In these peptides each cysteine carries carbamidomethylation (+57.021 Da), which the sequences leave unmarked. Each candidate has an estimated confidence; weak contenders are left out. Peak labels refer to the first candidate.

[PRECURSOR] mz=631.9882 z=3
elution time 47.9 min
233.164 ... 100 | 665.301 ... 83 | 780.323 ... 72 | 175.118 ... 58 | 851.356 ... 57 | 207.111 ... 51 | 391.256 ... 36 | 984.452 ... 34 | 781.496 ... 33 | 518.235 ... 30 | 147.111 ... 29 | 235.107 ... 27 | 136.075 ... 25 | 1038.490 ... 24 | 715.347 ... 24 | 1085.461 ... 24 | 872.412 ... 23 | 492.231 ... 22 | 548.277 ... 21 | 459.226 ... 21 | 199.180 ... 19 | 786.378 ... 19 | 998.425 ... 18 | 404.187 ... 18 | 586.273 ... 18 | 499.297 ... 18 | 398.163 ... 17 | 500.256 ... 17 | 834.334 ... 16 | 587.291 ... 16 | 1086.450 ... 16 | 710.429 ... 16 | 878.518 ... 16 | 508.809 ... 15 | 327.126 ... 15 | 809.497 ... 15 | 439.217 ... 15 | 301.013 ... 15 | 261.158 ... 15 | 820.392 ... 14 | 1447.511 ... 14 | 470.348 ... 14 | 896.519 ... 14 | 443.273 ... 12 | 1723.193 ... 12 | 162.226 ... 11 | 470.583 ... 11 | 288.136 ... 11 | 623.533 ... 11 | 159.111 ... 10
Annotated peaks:
m/z 175.118: y1
m/z 404.187: y3
m/z 443.273: b4
m/z 518.235: y4
m/z 665.301: y5
m/z 710.429: b7
m/z 780.323: y6
m/z 781.496: a8
m/z 809.497: b8
m/z 834.334: y7-NH3
m/z 851.356: y7
m/z 878.518: b9-H2O
m/z 896.519: b9
m/z 998.425: y8
m/z 1085.461: y9
Peptide: TGKRPLGVSFADFNNDR (0.99)
Chemical formula: C82H128N26O26
Bonds covered: 10 of 16
Protein match: VCBS repeat-containing protein (NITMOv2_0365, A0A0K2G745)
Neutral mass: 1892.943 Da
Order not fixed by the main ion series: T1-R4, P5-G7, N15-D16

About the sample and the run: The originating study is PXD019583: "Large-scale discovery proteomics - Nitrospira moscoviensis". Sample species: Nitrospira moscoviensis. Recorded for this sample: run type: fraction series; strain: M-1; genome: NZ_CP011801.1; material: cells; medium: NOB mineral salts medium with nitrite; setting: membrane bioreactor, steady state; extract: soluble protein fraction, high pH reversed-phase fractionated; fraction: high pH fraction 6. Digest: trypsin. MS/MS acquired on Q Exactive.